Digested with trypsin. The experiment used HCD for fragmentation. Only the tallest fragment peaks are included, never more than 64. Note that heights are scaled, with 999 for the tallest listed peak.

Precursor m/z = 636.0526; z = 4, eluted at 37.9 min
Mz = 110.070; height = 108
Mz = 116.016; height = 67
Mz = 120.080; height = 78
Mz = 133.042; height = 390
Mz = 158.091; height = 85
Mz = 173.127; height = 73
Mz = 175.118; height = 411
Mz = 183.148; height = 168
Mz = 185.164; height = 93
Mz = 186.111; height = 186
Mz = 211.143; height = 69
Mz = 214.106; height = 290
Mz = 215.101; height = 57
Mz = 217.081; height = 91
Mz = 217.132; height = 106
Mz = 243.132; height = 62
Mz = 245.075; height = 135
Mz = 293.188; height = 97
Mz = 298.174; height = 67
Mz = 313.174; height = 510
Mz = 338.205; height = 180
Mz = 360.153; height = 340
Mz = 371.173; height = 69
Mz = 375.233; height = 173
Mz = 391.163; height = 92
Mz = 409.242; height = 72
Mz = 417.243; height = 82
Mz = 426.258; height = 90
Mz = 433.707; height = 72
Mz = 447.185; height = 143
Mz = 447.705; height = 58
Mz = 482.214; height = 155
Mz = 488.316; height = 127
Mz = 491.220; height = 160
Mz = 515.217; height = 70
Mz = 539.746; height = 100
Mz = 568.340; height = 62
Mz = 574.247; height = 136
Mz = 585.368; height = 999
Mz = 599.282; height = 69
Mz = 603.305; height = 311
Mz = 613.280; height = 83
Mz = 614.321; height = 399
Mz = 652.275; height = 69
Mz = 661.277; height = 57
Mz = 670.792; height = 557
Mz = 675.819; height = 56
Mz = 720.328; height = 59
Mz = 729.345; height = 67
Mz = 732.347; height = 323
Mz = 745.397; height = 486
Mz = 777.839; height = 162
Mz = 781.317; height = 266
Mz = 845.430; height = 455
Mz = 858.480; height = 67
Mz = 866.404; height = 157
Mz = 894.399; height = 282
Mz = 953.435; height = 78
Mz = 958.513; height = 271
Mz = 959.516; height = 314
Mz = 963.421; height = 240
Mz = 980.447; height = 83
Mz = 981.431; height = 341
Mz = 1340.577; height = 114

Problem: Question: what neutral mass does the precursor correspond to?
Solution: The expression (m/z − 1.00728) × 4 evaluates to 2540.181 Da.

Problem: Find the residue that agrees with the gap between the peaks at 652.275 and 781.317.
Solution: The residue mass of glutamate (E) is 129.043, which matches the gap of 129.042.

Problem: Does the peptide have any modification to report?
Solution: Yes, it bears carbamidomethylation on C17.

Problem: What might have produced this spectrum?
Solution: DEGGRHEISPFDVDEIC[+57.0215]PISLR
How sure: 0.99
Other possibilities: none

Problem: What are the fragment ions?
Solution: y1+ at 175.118, y3+ at 375.233, y4+ at 488.316, y5+ at 585.368, y5++ at 293.188, y6+ at 745.397, y7+ at 858.480, b2+ at 245.075, b5+ at 515.217, b6+ at 652.275, b7+ at 781.317, b7++ at 391.163, b8+ at 894.399, b8++ at 447.705, b9+ at 981.431, b9++ at 491.220, b10++ at 539.746, b11++ at 613.280, b12+ at 1340.577, b12++ at 670.792, b13++ at 720.328, b14++ at 777.839, y1-NH3+ at 158.091, y5-NH3+ at 568.340, b9-H2O+ at 963.421, b9-H2O++ at 482.214, a2+ at 217.081, a8+ at 866.404, a9+ at 953.435, int. PI-CO at 183.148, int. PI at 211.143, int. DV at 215.101, int. EI at 243.132, int. ISP at 298.174, int. PFD at 360.153, int. IC[+57.0215]P at 371.173, int. SPFD at 447.185, int. PFDVD at 574.247, imm(H) at 110.070, imm(F) at 120.080, imm(C(cam)) at 133.042

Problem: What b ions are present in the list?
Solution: b2, b5, b6, b7, b8, b9, b10, b11, b12, b13 and b14.

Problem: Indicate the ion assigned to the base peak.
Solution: m/z 585.368: y5+, the last 5 residues (PISLR), charge 1+.